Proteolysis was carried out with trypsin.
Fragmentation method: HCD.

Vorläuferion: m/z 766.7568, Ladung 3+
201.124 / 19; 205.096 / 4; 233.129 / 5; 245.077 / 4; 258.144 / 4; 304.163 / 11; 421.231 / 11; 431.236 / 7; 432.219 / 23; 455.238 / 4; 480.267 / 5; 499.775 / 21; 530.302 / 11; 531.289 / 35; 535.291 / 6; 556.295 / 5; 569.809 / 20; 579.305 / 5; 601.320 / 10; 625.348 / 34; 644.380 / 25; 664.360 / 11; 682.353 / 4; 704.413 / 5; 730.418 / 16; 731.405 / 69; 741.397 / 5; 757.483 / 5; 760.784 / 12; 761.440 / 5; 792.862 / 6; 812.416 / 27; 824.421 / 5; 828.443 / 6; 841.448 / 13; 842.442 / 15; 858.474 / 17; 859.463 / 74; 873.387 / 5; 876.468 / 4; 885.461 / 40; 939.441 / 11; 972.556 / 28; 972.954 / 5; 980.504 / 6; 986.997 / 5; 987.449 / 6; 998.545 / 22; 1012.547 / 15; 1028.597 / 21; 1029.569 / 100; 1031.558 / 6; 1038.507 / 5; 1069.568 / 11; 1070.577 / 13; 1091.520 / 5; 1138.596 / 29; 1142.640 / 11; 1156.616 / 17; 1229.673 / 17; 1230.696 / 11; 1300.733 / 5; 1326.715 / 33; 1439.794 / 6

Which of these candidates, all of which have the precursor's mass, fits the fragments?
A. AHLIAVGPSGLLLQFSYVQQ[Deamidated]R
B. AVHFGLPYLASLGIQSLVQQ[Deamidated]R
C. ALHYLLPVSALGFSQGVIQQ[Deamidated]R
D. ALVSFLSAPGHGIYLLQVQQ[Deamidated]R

Candidate B.

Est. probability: 90%
Runners-up: AVHFGLPYLASLGIQSLVQ[Deamidated]QR (confidence 10%)
Explained peaks (top candidate): 1029.569 -> y9 | 859.463 -> y7 | 731.405 -> y6 | 885.461 -> b8 | 531.289 -> y4 | 625.348 -> b6 | 1326.715 -> b13 | 1138.596 -> b11-H2O | 972.556 -> y8 | 644.380 -> y5 | 432.219 -> y3 | 998.545 -> b9 | 499.775 -> b9 2+ | 569.809 -> b11-H2O 2+ | 201.124 -> int. SL | 1156.616 -> b11 | 1229.673 -> y11 | 1012.547 -> y9-NH3 | 842.442 -> y7-NH3 | 841.448 -> y7-H2O | 1070.577 -> b10 isotope | 421.231 -> y7-H2O 2+ | 304.163 -> y2 | 1069.568 -> b10 | 1142.640 -> y10 | 535.291 -> b10 2+ | 1439.794 -> b14 | 1300.733 -> y12 | 258.144 -> int. SLG | 455.238 -> b4 | 205.096 -> int. FG